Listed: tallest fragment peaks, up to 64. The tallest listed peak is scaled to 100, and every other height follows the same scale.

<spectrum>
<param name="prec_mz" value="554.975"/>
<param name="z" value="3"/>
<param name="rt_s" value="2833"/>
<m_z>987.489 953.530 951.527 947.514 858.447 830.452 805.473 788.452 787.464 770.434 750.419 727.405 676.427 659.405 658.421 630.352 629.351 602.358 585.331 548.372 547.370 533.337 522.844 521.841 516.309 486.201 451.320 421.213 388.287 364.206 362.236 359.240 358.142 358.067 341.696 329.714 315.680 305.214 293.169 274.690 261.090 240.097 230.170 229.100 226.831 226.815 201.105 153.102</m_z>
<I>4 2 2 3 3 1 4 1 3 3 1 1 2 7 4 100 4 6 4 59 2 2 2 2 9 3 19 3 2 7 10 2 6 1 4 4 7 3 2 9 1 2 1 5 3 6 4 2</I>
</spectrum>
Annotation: 201.105 -> PM-CO internal, 229.100 -> PM internal, 261.090 -> ME internal, 274.690 -> y2^2+, 305.214 -> intact tag, 358.142 -> PME internal, 362.236 -> b1, 451.320 -> y1, 486.201 -> PMEQ internal, 516.309 -> b3, 548.372 -> y2, 602.358 -> a4, 630.352 -> b4, 658.421 -> y3-H2O, 659.405 -> y3-NH3, 676.427 -> y3, 727.405 -> b5, 787.464 -> y4-H2O, 788.452 -> y4-NH3, 805.473 -> y4, 830.452 -> a6, 858.447 -> b6, 987.489 -> b7
Proposed peptide: [+304.2071]-GPGNPMEQPK[+304.2071]
P(correct): 0.99
Modified residues: a TMTpro tag on the N-terminus and a TMTpro tag on K10; Calculated monoisotopic mass: 1661.9056 Da; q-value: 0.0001; Stretches of unproven order: P2-G3

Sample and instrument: Protease for the digest: trypsin. Spectra were acquired on Orbitrap Fusion Lumos.